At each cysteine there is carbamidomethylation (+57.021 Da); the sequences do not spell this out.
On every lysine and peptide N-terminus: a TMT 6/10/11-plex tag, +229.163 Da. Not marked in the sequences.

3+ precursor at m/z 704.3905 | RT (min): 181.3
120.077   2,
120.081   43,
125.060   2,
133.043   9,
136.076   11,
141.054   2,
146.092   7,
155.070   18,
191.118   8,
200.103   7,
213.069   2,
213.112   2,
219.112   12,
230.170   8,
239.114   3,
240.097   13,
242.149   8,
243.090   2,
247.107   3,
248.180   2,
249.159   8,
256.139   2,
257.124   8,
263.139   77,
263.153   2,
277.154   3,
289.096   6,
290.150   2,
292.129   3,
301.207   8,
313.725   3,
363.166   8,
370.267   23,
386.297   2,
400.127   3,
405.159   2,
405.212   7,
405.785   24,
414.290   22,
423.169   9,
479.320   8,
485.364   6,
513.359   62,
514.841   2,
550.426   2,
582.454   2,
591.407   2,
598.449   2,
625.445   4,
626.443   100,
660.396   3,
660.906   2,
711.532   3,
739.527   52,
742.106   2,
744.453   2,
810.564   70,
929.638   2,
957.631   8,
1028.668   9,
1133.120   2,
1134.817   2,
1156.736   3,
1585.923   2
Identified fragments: 263.139 -> y(2) +PF | 423.169 -> y(3) +C | 301.207 -> b(1) +A | 414.290 -> b(2) +L | 513.359 -> b(3) +V | 626.443 -> b(4) +L | 739.527 -> b(5) +I | 810.564 -> b(6) +A | 957.631 -> b(7) +F | 1028.668 -> b(8) +A | 1156.736 -> b(9) +Q | 405.159 -> y(3)-H2O | 386.297 -> a(2) | 485.364 -> a(3) | 598.449 -> a(4) | 711.532 -> a(5) | 929.638 -> a(7) | 191.118 -> int AF-CO | 200.103 -> int AQ | 219.112 -> int AF | 242.149 -> int LQ | 249.159 -> int YL-CO | 257.124 -> int QQ | 277.154 -> int YL | 289.096 -> int QC | 290.150 -> int AFA | 292.129 -> int QY | 363.166 -> int AQY | 405.212 -> int QYL | 120.081 -> immonium F | 133.043 -> immonium C(cam) | 136.076 -> immonium Y | 230.170 -> whole tag
Candidate: ALVLIAFAQYLQQCPF, confident
Molecular formula: C98[13C]4H156N21[15N]O24S; Share of listed intensity explained: 80%; Backbone bonds with an ion: 11 of 15; Protein match: Albumin (ALB, P02768); Species: Homo sapiens; Termini: one end was not made by the enzyme

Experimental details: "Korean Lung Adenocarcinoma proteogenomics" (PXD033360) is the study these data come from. The specimen is from Homo sapiens. Recorded for this sample: material: lung tissue; clinical group: never-smoker lung adenocarcinoma without EGFR or ALK alteration; extract: tryptic peptides, high-pH reversed-phase fraction, global proteome; fraction: 3. Proteins were proteolysed with trypsin. The measurements used Q Exactive as the mass spectrometer and HCD for fragmentation.